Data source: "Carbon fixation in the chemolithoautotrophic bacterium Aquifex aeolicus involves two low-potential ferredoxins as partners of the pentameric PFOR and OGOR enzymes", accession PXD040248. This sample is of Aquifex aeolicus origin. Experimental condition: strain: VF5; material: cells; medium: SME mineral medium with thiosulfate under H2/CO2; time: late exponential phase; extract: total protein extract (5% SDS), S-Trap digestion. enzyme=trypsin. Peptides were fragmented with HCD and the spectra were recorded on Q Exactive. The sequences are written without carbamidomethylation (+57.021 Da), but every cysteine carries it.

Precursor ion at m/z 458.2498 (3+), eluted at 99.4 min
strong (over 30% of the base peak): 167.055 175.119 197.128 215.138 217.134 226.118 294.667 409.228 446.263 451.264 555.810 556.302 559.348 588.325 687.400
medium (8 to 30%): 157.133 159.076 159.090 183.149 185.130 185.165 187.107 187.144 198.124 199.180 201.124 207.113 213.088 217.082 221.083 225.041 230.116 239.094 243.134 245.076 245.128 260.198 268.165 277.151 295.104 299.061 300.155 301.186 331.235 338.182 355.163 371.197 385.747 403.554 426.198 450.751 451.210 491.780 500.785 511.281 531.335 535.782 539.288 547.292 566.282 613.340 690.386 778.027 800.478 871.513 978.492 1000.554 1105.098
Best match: FPQEALVHIYR
Assignment confidence: 99%
PTMs: none
Calculated monoisotopic mass: 1371.7299 Da
Share of listed intensity explained: 43%
Source protein: Bifunctional chorismate mutase/prephenate dehydratase (pheA, O67085)
Location: 68-78
Taxon: Aquifex aeolicus
Fragment assignments: 175.119: y1, 338.182: y2, 451.264: y3, 588.325: y4, 294.667: y4++, 687.400: y5, 800.478: y6, 871.513: y7, 1000.554: y8, 500.785: y8++, 613.340: y10++, 409.228: y10+++, 245.128: b2, 491.780: y8-H2O++, 555.810: y9-H2O++, 556.302: y9-NH3++, 217.134: a2, 355.163: int PQE, 426.198: int PQEA